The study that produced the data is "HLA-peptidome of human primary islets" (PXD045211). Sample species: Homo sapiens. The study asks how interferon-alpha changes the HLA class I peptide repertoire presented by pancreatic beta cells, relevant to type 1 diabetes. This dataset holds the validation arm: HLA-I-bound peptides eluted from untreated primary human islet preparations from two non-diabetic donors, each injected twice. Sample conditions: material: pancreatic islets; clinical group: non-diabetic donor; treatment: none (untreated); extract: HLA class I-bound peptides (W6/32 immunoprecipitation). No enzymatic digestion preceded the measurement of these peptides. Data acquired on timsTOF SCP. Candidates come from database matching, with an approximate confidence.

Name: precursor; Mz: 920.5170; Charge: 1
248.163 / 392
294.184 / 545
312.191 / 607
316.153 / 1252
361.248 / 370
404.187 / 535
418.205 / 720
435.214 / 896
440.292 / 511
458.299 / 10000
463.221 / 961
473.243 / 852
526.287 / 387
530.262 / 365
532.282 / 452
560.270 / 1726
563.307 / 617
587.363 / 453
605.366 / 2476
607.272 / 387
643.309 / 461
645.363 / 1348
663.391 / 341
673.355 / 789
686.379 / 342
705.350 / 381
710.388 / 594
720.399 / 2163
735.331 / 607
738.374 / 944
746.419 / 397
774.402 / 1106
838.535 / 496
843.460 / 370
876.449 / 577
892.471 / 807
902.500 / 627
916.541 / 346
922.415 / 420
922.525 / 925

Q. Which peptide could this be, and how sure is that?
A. SIDFPLTK - 98%

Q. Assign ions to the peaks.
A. y(2) = 248.16, y(3) = 361.25, y(4) = 458.30, y(5) = 605.37, y(6) = 720.40, b(3) = 316.15, b(4) = 463.22, b(5) = 560.27, b(6) = 673.36, b(7) = 774.40, y(4)-H2O = 440.29, y(5)-H2O = 587.36, a(5) = 532.28, a(6) = 645.36, a(7) = 746.42, p-H2O = 902.50, PLT-H2O internal = 294.18, PLT internal = 312.19, IDFP internal = 473.24

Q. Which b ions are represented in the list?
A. b3, b4, b5, b6 and b7.

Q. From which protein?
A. CAAX prenyl protease 1 homolog (ZMPSTE24, O75844), residues 244 to 251.

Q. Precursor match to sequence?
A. The calculated m/z equals 920.5088; accordingly, the error equals +9.0 ppm.